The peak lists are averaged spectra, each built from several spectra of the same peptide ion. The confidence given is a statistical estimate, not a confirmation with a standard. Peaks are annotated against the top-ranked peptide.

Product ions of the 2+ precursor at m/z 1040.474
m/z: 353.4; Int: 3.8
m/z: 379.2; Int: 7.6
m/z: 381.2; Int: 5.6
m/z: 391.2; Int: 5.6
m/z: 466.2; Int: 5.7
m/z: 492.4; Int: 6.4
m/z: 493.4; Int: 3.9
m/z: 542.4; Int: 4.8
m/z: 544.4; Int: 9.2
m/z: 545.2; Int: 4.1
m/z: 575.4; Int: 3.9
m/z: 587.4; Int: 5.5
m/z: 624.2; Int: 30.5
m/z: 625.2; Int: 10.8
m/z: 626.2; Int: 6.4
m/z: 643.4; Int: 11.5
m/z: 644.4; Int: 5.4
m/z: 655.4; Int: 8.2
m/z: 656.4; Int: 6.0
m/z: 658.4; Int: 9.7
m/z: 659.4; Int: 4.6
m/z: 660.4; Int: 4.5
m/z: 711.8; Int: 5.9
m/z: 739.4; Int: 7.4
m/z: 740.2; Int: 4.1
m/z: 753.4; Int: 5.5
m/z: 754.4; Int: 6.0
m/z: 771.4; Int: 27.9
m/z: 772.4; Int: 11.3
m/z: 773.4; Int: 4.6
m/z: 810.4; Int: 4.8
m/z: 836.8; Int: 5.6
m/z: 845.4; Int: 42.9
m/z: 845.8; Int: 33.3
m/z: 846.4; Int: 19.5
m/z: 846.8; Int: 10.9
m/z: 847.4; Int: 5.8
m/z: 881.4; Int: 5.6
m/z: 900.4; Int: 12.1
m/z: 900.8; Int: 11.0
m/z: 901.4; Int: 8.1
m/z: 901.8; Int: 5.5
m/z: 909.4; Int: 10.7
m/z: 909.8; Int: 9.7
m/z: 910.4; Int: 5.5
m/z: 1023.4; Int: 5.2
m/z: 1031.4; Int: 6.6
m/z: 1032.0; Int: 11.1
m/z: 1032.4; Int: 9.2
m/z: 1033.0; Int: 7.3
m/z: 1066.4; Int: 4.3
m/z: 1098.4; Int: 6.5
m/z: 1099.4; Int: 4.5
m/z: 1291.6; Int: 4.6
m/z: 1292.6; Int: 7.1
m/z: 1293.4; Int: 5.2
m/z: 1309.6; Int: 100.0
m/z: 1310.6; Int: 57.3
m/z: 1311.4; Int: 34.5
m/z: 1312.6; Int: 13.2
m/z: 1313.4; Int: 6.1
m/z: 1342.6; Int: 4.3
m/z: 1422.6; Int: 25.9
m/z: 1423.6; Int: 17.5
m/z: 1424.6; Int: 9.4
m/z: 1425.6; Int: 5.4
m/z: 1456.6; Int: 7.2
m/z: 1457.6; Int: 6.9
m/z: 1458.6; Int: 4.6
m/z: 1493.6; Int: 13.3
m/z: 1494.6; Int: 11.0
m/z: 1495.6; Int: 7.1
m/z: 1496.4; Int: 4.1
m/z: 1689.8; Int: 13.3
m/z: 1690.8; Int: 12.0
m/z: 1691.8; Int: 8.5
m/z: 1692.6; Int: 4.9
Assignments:
- y(3) +MC[Carbamidomethyl]R, 466.2
- y(5) +GT, 624.2
- y(6) +D, 739.4
- y(7) +A, 810.4
- y(8) +A, 881.4
- y(10) +GC[Carbamidomethyl], 1098.4
- y(12) +PN, 1309.6
- y(12)++, 655.4
- y(13) +L, 1422.6
- y(13)++, 711.8
- y(14) +A, 1493.6
- y(16) +PV, 1689.8
- y(16)++, 845.4
- y(17)++ +Q, 909.4
- b(3) +YVQ, 391.2
- b(5) +PV, 587.4
- b(6) +A, 658.4
- b(7) +L, 771.4
- b(14), 1456.6
- y(9)-H2O, 1023.4
- y(12)-H2O, 1291.6
- y(17)-H2O++, 900.4
- b(7)-H2O, 753.4
- b(7)-NH3, 754.4
- y(5) M+1, 625.2
- b(6) M+1, 659.4
- b(7) M+1, 772.4
- y(10) M+1, 1099.4
- y(12) M+1, 1310.6
- y(13) M+1, 1423.6
- b(14) M+1, 1457.6
- y(14) M+1, 1494.6
- y(16) M+1, 1690.8
Ranking:
1) YVQPVALPNGC[Carbamidomethyl]AADGTMC[Carbamidomethyl]R, secure, 99%
Modified residues: carbamidomethylation on C11 and carbamidomethylation on C18
Molecular formula: C86H138N26O28S3
Explained intensity: 58%

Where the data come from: organism=Danio rerio. Frag. method: CID. Fragments were measured at unit resolution, so match them within 0.5 m/z.